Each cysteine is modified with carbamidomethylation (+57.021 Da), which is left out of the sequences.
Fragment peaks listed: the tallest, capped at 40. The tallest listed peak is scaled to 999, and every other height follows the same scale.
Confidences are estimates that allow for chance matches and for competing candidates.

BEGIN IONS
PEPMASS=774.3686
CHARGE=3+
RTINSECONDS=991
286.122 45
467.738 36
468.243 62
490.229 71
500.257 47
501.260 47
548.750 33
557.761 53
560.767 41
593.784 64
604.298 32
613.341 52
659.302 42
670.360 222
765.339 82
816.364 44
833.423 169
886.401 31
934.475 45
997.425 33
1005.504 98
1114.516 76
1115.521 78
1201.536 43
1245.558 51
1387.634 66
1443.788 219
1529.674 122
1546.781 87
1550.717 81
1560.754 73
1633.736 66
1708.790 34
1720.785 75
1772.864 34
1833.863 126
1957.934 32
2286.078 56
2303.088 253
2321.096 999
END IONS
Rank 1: EAYANHVTEVAMATYGLSHTR
Conf.: likely
Alternatives: ESYANHLAEVAMATYGLSHTR, unlikely
The fragments do not clearly separate these candidates.
Observed mass: 2320.084 Da
Peak assignments (first sequence): 467.738 (y8^2), 500.257 (y4), 548.750 (b10-H2O^2), 557.761 (b10^2), 604.298 (y11^2), 613.341 (y5), 670.360 (y6), 833.423 (y7), 886.401 (b8), 934.475 (y8), 997.425 (b9-H2O), 1005.504 (y9), 1114.516 (b10), 1115.521 (b10+i), 1387.634 (b13), 1633.736 (b15-H2O), 1708.790 (b16), 1772.864 (y16), 1957.934 (y18), 2321.096 (parent)
Likely interfering peptide: STAMVLCGSNDDKVEFVEPPK (3+, m/z 775.04): 490.229 (b5), 1560.754 (y14), 1720.785 (y15), 1833.863 (y16)

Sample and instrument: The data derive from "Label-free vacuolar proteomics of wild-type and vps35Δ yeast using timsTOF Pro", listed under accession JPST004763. Origin (species): Saccharomyces cerevisiae. The sample: strain: BY4741; material: isolated vacuoles; genotype: vps35 deletion; time: stationary phase. The peptides come from proteins digested with trypsin. Instrument for these spectra: timsTOF Pro.